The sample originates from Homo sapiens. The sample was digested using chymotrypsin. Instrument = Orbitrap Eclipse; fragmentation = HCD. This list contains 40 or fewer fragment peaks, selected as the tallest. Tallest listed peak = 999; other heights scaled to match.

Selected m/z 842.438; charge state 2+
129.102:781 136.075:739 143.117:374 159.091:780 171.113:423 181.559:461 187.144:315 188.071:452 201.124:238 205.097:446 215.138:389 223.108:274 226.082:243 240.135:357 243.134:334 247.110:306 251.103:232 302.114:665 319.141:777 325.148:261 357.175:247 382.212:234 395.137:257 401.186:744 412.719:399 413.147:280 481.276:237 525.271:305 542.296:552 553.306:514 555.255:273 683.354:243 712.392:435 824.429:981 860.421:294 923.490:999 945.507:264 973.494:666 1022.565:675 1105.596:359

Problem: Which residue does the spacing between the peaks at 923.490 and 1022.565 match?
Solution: A residue mass of 99.068, that of valine (V), matches the observed gap of 99.075.

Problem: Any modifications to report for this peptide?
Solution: Modifications to report: none.

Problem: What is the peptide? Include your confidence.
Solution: AVEKNPNAVVTLENW [99%]

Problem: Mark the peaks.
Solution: 143.117 a2, 159.091 imm W, 171.113 b2, 187.144 int. TL-CO, 201.124 int. VT, 205.097 y1, 215.138 int. TL, 243.134 int. LE, 302.114 y2-NH3, 319.141 y2, 357.175 int. LEN, 382.212 int. PNAV, 412.719 b8 2+, 481.276 int. PNAVV, 525.271 b5-NH3, 542.296 b5, 553.306 b11-H2O 2+, 824.429 b8, 923.490 b9, 1022.565 b10, 1105.596 b11-H2O